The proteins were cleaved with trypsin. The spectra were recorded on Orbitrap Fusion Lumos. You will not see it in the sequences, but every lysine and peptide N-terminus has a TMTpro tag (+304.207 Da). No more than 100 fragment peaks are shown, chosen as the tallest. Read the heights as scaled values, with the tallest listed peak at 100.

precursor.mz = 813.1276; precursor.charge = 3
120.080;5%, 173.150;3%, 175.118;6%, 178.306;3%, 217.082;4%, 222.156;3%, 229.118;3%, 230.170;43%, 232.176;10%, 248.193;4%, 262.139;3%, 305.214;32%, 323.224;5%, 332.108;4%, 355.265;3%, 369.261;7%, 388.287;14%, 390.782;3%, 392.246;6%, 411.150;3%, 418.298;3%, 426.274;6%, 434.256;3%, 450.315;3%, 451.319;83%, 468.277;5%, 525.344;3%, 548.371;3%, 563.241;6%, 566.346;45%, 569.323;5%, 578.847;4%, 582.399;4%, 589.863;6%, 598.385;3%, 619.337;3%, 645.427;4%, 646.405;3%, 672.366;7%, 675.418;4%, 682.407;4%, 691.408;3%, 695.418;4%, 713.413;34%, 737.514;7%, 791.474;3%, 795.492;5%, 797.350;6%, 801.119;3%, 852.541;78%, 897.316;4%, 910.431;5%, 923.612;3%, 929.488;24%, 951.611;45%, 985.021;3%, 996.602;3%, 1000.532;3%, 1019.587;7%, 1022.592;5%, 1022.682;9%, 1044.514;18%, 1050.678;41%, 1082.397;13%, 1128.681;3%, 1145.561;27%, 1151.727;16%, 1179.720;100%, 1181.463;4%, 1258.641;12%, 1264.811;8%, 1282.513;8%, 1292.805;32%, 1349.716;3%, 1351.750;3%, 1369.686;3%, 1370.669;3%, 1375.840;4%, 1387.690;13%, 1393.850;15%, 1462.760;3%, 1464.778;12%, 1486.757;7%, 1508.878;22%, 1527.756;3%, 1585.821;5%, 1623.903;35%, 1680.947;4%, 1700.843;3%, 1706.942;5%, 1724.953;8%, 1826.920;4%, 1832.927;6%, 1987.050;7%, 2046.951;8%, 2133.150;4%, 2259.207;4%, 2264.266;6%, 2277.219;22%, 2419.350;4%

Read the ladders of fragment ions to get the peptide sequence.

The precursor m/z of 813.1276 at charge 3+ translates to a neutral mass of 2436.361 Da.

With water plus a proton (19.018) as the starting point, the y ladder from the C-terminus reads:
y1 451.319: +432.301 = K(+304.21)
y2 566.346: +115.027 = D
y3 713.413: +147.067 = F
y5 929.488: +216.075 = perhaps C + L/I, or D + T, or E + S (order unknown)
y6 1044.514: +115.026 = D
y7 1145.561: +101.047 = T
y8 1258.641: +113.080 = L/I
y9 1387.690: +129.049 = E
y10 1486.757: +99.067 = V
y11 1585.821: +99.064 = V
y12 1700.843: +115.022 = D
Last y ion to MH+: 736.53 = K(+304.21) with the terminal +304.21

Stepping through the b ions from the N-terminus, beginning from a proton (1.007):
b1 737.514: +736.507 = K(+304.21) with the terminal +304.21
b2 852.541: +115.027 = D
b3 951.611: +99.070 = V
b4 1050.678: +99.067 = V
b5 1179.720: +129.042 = E
b6 1292.805: +113.085 = L/I
b7 1393.850: +101.045 = T
b8 1508.878: +115.028 = D
b9 1623.903: +115.025 = D
b10 1724.953: +101.050 = T
b12 1987.050: +262.097 = perhaps D + F, or M + M (order unknown)
(MH+ - H2O) less the final b ion: 432.31 = K(+304.21)

With a calculated mass of 2436.357 Da, KDVVELTDDTFDK is the matched peptide. These steps cannot tell L from I.

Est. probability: 0.99
Peaks accounted for:
y1 451.319
y2 566.346
y3 713.413
y5 929.488
y6 1044.514
y7 1145.561
y8 1258.641
y9 1387.690
y10 1486.757
y11 1585.821
y12 1700.843
b1 737.514
b1^2+ 369.261
b2 852.541
b3 951.611
b4 1050.678
b5 1179.720
b6 1292.805
b7 1393.850
b8 1508.878
b9 1623.903
b10 1724.953
b12 1987.050
y9-18 1369.686
y9-17 1370.669
b7-18 1375.840
b10-18 1706.942
b12-18^2+ 985.021
a3 923.612
a4 1022.682
a5 1151.727
a6 1264.811
int(TD) 217.082
int(VE) 229.118
int(TDD) 332.108
Imm-F 120.080
whole tag 305.214